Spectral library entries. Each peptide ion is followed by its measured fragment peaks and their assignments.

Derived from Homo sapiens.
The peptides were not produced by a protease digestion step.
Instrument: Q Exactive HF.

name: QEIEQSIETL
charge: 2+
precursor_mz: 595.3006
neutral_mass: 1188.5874
productMz: [84.045, 84.081, 86.097, 91.058, 101.071, 102.055, 120.080, 129.102, 132.101, 136.075, 167.055, 172.132, 173.127, 182.080, 185.091, 187.143, 213.086, 215.138, 233.148, 239.094, 240.096, 241.092, 243.133, 258.107, 285.008, 287.006, 299.060, 301.060, 326.170, 344.180, 354.162, 355.068, 357.066, 371.190, 420.989, 440.213, 500.234, 679.303, 697.310, 715.328]
int: [150, 105, 1000, 285, 111, 200, 70, 112, 376, 122, 73, 109, 74, 59, 59, 81, 102, 129, 393, 148, 164, 60, 107, 177, 233, 169, 136, 75, 144, 59, 63, 258, 359, 99, 58, 65, 59, 57, 117, 66]
ion: ["imm(E-H2O)", null, "imm(L/I)", null, "a_1", "imm(E)", null, null, "y_1", null, null, null, null, null, null, null, null, "y_2-H2O", "y_2", null, "b_2-H2O", null, "internal-EI", "b_2", null, null, null, null, null, "y_3-H2O", "b_3-NH3", null, null, "b_3", null, null, "b_4", null, "b_6-H2O", "b_6"]
Estimated confidence: 99%